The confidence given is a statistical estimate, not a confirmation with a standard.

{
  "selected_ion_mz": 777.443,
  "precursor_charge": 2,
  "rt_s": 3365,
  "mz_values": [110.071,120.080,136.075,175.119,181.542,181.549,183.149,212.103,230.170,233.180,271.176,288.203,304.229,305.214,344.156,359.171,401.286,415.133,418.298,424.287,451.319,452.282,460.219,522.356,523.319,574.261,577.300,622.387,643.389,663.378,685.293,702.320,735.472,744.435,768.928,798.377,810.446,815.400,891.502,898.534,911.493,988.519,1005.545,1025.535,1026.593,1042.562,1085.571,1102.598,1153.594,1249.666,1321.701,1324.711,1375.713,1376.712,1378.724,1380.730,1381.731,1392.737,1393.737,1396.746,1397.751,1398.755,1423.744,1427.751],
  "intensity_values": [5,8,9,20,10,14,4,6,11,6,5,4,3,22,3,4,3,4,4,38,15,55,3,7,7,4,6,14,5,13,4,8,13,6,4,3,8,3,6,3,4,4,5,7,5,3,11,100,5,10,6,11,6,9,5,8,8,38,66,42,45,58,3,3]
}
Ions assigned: 175.119 -> y1 +R; 288.203 -> y2 +L; 401.286 -> y3 +L; 643.389 -> y5 +NQ; 744.435 -> y6 +T; 891.502 -> y7 +F; 1005.545 -> y8 +N; 1102.598 -> y9 +P; 452.282 -> b1 +(tmtpro)-F; 663.378 -> b3 +PN; 810.446 -> b4 +F; 911.493 -> b5 +T; 1025.535 -> b6 +N; 1153.594 -> b7 +Q; 271.176 -> y2-NH3; 988.519 -> y8-NH3; 1085.571 -> y9-NH3; 424.287 -> a1; 768.928 -> parent-NH3(2+); 344.156 -> TNQ internal; 359.171 -> PNF internal; 460.219 -> PNFT internal; 574.261 -> PNFTN internal; 702.320 -> PNFTNQ internal; 120.080 -> imm(F); 305.214 -> tag ion
Call: (tmtpro)-FPNFTNQLLR - confident
Modified residues: a TMTpro tag on the N-terminus | Chemical formula: C66[13C]7H113N17[15N]2O18 | Bond coverage: 9 of 9 | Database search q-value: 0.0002 | Source protein: Trafficking protein particle complex subunit 11 (Trappc11, B2RXC1) | Stretches of unproven order: none

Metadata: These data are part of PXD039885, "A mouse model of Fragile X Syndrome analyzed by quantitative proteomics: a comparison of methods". The sample comes from Mus musculus. Conditions of this sample: material: cerebellum; tmt mix: wild type and Fmr1 knockout. Digestion protease: trypsin. The measurements used Orbitrap Eclipse as the mass spectrometer and HCD for fragmentation.